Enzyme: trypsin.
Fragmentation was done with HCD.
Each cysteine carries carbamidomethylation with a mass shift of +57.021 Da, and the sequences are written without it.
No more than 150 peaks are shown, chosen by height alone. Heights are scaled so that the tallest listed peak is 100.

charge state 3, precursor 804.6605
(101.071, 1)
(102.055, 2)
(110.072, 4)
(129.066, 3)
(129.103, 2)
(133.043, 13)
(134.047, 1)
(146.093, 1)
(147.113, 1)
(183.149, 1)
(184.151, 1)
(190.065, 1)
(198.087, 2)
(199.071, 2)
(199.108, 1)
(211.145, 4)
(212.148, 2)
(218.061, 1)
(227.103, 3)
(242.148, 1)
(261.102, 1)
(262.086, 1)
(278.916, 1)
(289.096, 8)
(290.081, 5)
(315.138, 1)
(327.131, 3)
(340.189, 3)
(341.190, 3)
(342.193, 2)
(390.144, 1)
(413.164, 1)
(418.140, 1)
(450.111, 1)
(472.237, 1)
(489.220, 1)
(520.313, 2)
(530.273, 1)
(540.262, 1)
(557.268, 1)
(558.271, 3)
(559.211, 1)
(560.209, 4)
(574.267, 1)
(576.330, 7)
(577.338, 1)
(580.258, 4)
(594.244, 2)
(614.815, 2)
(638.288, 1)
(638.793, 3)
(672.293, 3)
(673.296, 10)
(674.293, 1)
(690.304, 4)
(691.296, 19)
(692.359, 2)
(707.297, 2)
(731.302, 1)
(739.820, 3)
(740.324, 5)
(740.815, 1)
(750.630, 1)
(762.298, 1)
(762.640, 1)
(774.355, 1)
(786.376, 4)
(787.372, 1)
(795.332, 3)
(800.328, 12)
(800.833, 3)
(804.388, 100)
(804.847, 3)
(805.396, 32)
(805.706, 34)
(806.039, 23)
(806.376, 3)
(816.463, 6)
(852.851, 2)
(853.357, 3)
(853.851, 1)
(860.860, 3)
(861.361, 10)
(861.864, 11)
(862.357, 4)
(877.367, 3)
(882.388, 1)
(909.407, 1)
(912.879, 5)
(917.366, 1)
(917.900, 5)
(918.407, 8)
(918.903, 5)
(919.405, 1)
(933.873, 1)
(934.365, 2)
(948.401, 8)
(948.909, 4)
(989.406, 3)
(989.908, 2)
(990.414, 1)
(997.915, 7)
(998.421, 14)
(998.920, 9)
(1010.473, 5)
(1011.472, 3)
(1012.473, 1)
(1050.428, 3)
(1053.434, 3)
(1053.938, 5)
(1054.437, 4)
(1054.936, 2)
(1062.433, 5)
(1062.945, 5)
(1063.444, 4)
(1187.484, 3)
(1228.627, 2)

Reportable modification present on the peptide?
Yes, this peptide carries deamidation on N16.

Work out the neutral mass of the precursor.
The m/z less the proton mass (1.00728), all multiplied by 3, is 2410.960 Da.

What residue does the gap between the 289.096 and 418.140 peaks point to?
Between the peaks lies a gap of 129.044, matching glutamate (E), for which the residue mass is 129.043.

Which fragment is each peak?
y1 (147.113); y4 (576.330); y8 (1010.473); y9++ (574.267); y10++ (638.793); y12++ (739.820); y14++ (861.361); y15++ (917.900); y16++ (997.915); y17++ (1062.433); b2 (129.066); b3 (289.096); b4 (418.140); y1-H2O (129.103); y12-NH3++ (731.302); y13-H2O++ (795.332); y14-NH3++ (852.851); y15-NH3++ (909.407); y16-NH3++ (989.406); y17-H2O++ (1053.434); y17-NH3++ (1053.938); a2 (101.071); a3 (261.102); a4 (390.144); internal CEC (450.111); imm(E) (102.055); imm(H) (110.072); imm(C(cam)) (133.043); imm(C(cam)) isotope (134.047); y4 isotope (577.338); y12++ isotope (740.324); y14-NH3++ isotope (853.357); y14++ isotope (861.864); y15++ isotope (918.407); y15++ 2nd isotope (918.903); y15++ 3rd isotope (919.405); y16-NH3++ isotope (989.908); y16-NH3++ 2nd isotope (990.414); y16++ isotope (998.421); y16++ 2nd isotope (998.920); y8 isotope (1011.472); y8 2nd isotope (1012.473); y17-NH3++ isotope (1054.437); y17-NH3++ 2nd isotope (1054.936)

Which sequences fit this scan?
AGCECLNESDEHGFDN[Deamidated]CLRK 0.99

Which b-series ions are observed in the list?
b2, b3 and b4.

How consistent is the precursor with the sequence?
Taking 804.6598 as the calculated m/z, the error equals +0.8 ppm.

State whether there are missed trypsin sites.
1 altogether: after R19.